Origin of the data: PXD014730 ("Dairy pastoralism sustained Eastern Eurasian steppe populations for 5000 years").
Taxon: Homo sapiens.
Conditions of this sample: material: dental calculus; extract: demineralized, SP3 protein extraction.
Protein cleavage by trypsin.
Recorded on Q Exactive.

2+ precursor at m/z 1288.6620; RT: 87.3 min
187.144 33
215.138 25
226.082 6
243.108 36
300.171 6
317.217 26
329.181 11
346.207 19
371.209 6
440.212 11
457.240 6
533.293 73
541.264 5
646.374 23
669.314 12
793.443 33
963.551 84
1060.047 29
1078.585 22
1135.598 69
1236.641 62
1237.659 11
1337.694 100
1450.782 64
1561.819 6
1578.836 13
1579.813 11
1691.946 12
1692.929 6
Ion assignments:
a2	187.144
b2	215.138
int(NQ)	243.108
y3	317.217
b3	329.181
b4-NH3	440.212
b4	457.240
y5	533.293
int(PDSQL)	541.264
y6	646.374
b6	669.314
y7	793.443
y9	963.551
y20^2	1060.047
y10	1078.585
y11	1135.598
y12	1236.641
y23^2	1237.659
y13	1337.694
y14	1450.782
y15-NH3	1561.819
y15	1578.836
Possible sequences:
  TLNQPDSQLQLTTGN(deam)GLFLSEGLK via the M+1 peak (prob. 80%)
  TLNQPDSQ(deam)LQLTTGN(deam)GLFLSEGLK (prob. 5%)
  something else (prob. 15%)
From protein: Alpha-1-antitrypsin (SERPINA1, P01009) | Residues: 126-149 | Species: Homo sapiens | Observed mass: 2575.309 Da (M+1 peak)